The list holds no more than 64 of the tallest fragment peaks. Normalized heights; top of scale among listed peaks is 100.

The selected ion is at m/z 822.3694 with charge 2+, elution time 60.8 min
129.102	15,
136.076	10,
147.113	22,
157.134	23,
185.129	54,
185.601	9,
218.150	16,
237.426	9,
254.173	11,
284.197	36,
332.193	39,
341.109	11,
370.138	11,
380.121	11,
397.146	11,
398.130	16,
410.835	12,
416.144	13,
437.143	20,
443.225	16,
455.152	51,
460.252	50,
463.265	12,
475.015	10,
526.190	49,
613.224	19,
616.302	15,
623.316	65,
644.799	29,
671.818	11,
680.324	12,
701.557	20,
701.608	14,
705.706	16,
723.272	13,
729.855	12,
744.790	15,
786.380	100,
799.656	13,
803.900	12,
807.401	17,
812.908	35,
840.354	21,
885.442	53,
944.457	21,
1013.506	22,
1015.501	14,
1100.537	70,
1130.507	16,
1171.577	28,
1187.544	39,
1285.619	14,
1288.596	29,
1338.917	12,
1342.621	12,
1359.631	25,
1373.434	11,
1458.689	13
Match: EGDGGGASQVYYQNAK
How sure: 0.99
Modifications: none
Monoisotopic mass: 1642.7223 Da
Mass error: +1.2 ppm
Intensity explained: 53%
Taxon: Drosophila melanogaster
Labelled peaks: {"y1-H2O+": 129.10, "immonium Y": 136.08, "y1+": 147.11, "y2+": 218.15, "y3+": 332.19, "b4-H2O+": 341.11, "b5-H2O+": 398.13, "b5+": 416.14, "y4-NH3+": 443.23, "b6-H2O+": 455.15, "y4+": 460.25, "b7-H2O+": 526.19, "b8-H2O+": 613.22, "y5+": 623.32, "y13++": 671.82, "y6+": 786.38, "b10-H2O+": 840.35, "y7+": 885.44, "y8+": 1013.51, "y9+": 1100.54, "y10+": 1171.58, "y12+": 1285.62}
Likely co-fragmented peptide: ALVATGDAHSHTSFTK, charge 2, m/z 821.91; its peaks: b2+ 185.13, b3+ 284.20, y7+ 807.40, y8+ 944.46, y9+ 1015.50, y11+ 1187.54, y12+ 1288.60, y13+ 1359.63, y14+ 1458.69

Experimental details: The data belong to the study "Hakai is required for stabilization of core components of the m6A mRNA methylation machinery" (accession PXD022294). The sample is from Drosophila melanogaster. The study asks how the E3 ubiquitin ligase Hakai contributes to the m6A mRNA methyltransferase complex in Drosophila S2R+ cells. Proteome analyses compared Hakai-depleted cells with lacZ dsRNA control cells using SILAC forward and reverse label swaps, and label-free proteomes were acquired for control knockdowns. Proteolysis was carried out with trypsin. Acquired on Q Exactive Plus with HCD.